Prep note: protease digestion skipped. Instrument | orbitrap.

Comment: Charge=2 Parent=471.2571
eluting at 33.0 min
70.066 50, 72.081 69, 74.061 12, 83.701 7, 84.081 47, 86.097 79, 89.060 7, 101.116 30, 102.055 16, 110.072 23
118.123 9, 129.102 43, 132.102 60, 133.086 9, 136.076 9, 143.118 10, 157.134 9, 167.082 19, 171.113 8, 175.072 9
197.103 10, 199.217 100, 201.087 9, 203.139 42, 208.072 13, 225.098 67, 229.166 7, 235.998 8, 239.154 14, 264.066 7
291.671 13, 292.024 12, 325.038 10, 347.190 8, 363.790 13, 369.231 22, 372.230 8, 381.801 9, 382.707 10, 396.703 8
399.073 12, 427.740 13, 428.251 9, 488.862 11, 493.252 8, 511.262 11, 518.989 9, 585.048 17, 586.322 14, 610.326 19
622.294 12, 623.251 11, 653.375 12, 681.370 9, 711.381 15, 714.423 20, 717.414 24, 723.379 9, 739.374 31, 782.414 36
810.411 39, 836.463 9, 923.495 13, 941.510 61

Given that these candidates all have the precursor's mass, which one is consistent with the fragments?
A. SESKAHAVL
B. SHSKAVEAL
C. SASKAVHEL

Best fit: B
In terms of matched b and y ions, the counts are 3 for A, 9 for B and 4 for C.

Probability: 99%
Marked peaks: 132.10 -> y1, 203.14 -> y2, 717.41 -> y7, 427.74 -> y8^2, 225.10 -> b2, 511.26 -> b5, 610.33 -> b6, 739.37 -> b7, 810.41 -> b8, 836.46 -> y8-18, 493.25 -> b5-18, 396.70 -> b8-18^2, 197.10 -> a2, 711.38 -> a7, 782.41 -> a8, 941.51 -> precursor, 428.25 -> internal-KAVE, 72.08 -> imm(V), 84.08 -> imm(K-17), 86.10 -> imm(L/I), 102.06 -> imm(E), 110.07 -> imm(H)